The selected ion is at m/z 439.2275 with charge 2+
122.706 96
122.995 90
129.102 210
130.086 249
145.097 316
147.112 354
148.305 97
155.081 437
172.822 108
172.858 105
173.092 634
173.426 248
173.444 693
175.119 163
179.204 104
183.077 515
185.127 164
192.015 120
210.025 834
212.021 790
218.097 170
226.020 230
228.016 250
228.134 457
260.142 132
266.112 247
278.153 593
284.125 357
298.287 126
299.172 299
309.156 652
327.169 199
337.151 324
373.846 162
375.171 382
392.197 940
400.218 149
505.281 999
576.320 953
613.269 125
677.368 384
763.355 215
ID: EATAINMK - firm, 99%
Mods: none | Theoretical neutral mass: 876.4375 Da | Error: +3.4 ppm | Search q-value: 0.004 | Stretches of unproven order: E1-A2
Labelled peaks: 505.28 y4, 576.32 y5, 392.20 y3, 173.09 a2, 278.15 y2, 183.08 b2-18, 228.13 int. IN, 677.37 y6, 375.17 y3-17, 284.13 b3-18, 147.11 y1, 299.17 int. AIN, 130.09 y1-17, 129.10 y1-18, 185.13 int. AI, 400.22 int. TAIN, 260.14 y2-18

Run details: The sample was sourced from Mus musculus. Sample conditions: material: testis lysate; treatment: SLX/SLXL1 antibody immunoprecipitation. Proteins were cut into peptides with trypsin. MS/MS fragmentation: HCD.